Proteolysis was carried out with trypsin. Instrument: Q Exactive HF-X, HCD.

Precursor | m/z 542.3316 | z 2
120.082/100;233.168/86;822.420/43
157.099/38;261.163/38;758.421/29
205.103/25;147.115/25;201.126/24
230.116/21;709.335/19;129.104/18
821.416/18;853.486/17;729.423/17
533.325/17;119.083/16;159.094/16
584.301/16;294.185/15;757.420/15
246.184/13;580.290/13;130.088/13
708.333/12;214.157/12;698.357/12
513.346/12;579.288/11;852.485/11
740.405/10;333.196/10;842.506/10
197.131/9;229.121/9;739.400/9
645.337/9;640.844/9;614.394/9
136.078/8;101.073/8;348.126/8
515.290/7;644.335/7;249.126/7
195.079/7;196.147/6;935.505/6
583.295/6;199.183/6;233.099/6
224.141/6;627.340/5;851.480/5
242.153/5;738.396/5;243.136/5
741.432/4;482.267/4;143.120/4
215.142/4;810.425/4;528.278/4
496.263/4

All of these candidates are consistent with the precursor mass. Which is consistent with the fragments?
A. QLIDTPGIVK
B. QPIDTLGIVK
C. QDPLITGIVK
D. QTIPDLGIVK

QLIDTPGIVK, labeled A.

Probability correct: 99%
Peak labels:
a1	101.073
y1-18	129.104
y1-17	130.088
y1	147.115
a2	214.157
b2-18	224.141
b2	242.153
y2	246.184
y5	513.346
prec-18^2	533.325
y6	614.394
y7	729.423
y8	842.506
Apparently also in the isolation window: TMDIGGDKNLSYWK [z=3] - b2 233.099, y2 333.196, b3 348.126, y3 496.263, y4 583.295, y6 810.425